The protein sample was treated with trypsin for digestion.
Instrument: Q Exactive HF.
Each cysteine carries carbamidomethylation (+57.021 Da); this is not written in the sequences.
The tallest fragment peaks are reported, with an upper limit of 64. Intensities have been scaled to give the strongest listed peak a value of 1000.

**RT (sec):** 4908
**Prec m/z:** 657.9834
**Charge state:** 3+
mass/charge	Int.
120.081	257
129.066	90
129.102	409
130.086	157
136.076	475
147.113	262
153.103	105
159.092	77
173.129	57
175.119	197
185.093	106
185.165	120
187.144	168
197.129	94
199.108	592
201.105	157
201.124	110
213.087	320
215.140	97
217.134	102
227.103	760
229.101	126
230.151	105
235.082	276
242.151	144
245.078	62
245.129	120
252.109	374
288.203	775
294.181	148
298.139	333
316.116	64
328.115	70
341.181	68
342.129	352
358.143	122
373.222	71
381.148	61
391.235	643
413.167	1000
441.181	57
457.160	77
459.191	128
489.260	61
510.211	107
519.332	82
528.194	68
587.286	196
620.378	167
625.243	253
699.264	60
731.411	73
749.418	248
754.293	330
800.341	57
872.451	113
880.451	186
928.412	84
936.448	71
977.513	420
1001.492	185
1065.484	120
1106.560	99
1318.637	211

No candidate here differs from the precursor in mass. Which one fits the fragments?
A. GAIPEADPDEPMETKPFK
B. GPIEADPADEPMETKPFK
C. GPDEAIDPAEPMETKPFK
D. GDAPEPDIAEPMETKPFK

It's A: GAIPEADPDEPMETKPFK.

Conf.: near certain
Fragment annotation: 120.081: imm(F) | 129.066: b2 | 129.102: y1-H2O | 130.086: y1-NH3 | 147.113: y1 | 242.151: b3 | 294.181: y2 | 298.139: PEA internal | 316.116: EAD internal | 328.115: DPD internal | 342.129: PDE internal | 358.143: EPM internal | 373.222: y3-H2O | 391.235: y3 | 413.167: PEAD internal | 457.160: DPDE internal | 459.191: PMET internal | 489.260: y8^2 | 519.332: y4 | 587.286: PMETK internal | 620.378: y5 | 625.243: PEADPD internal | 699.264: PDEPME internal | 731.411: y6-H2O | 749.418: y6 | 880.451: y7 | 977.513: y8 | 1106.560: y9 | 1318.637: y11